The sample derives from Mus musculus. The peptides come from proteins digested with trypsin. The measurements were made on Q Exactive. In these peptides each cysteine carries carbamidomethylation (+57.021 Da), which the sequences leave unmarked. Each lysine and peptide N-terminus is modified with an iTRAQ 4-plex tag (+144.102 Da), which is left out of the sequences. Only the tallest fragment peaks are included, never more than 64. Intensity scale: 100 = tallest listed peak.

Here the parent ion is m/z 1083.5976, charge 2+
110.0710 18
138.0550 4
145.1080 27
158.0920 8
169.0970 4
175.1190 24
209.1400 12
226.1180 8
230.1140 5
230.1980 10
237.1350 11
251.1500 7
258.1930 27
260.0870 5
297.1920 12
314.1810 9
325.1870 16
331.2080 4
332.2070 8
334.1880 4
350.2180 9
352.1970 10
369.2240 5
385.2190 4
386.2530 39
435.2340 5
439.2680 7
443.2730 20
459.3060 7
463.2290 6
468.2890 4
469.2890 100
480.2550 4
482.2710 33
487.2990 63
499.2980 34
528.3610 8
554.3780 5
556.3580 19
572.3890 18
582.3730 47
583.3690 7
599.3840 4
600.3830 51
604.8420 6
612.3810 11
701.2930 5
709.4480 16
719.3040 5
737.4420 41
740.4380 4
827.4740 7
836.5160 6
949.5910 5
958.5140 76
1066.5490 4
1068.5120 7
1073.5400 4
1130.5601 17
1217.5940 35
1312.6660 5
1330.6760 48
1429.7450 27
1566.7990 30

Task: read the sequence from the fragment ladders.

For precursor m/z 1083.5976 and charge 2+: neutral mass 2165.181 Da.

y fragments, read from the C-terminus, starting with one water and one proton (19.018):
y1 175.1190: +156.1012 = R
y ion 331.2080: +156.0890 = possibly R, or G + V (order not shown)
y ion 499.2980: +168.0900 = possibly A + P (order not shown)
y ion 612.3810: +113.0830 = L/I
y ion 740.4380: +128.0570 = Q
y ion 827.4740: +87.0360 = S
y ion 958.5140: +131.0400 = M
y ion 1073.5400: +115.0260 = D
y ion 1130.5601: +57.0201 = G
y ion 1217.5940: +87.0339 = S
y ion 1330.6760: +113.0820 = L/I
y ion 1429.7450: +99.0690 = V
y ion 1566.7990: +137.0540 = H
Last y ion to MH+: 599.39 = a stretch of undetermined residues

b ladder from the N-terminus, baseline proton = 1.007:
b1 258.1930: +257.1857 = L/I with the terminal +144.10
b2 386.2530: +128.0600 = Q
b3 487.2990: +101.0460 = T
b4 600.3830: +113.0840 = L/I
b5 737.4420: +137.0590 = H
b6 836.5160: +99.0740 = V
b7 949.5910: +113.0750 = L/I

The steps fix LQTLHVLSGDMSQL(168.0900 Da)(156.0890 Da)R, where a mass stands for residues that they leave open. Mass does not tell L from I, so L stands for either.

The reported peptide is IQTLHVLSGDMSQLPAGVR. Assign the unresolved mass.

The gap of 168.0900 is PA, calculated 168.090.
The gap of 156.0890 is GV, calculated 156.090.
Calculated mass 2165.175 Da; observed 2165.181 Da.

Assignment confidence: 99%
Fragment assignments: 469.2890 b3-18; 958.5140 y9; 487.2990 b3; 600.3830 b4; 1330.6760 y13; 582.3730 b4-18; 737.4420 b5; 386.2530 b2; 1217.5940 y12; 499.2980 y5; 482.2710 y5-17; 1566.7990 y15; 1429.7450 y14; 145.1080 intact tag; 258.1930 b1; 175.1190 y1; 572.3890 a4; 110.0710 Imm-H; 1130.5601 y11; 709.4480 a5; 325.1870 internal-PAGV; 209.1400 internal-HV-28; 237.1350 internal-HV; 612.3810 y6; 352.1970 internal-TLH; 230.1980 a1; 350.2180 internal-LHV; 314.1810 y3-17; 158.0920 y1-17; 226.1180 internal-PAG; 459.3060 a3; 251.1500 internal-LH; 827.4740 y8; 836.5160 b6; 604.8420 b10^2; 949.5910 b7; 369.2240 b2-17; 260.0870 internal-SGD; 230.1140 internal-QT; 1312.6660 y13-18; 169.0970 internal-PA; 331.2080 y3; 480.2550 internal-QTLH; 334.1880 internal-TLH-18; 1073.5400 y10; 385.2190 y4-17; 740.4380 y7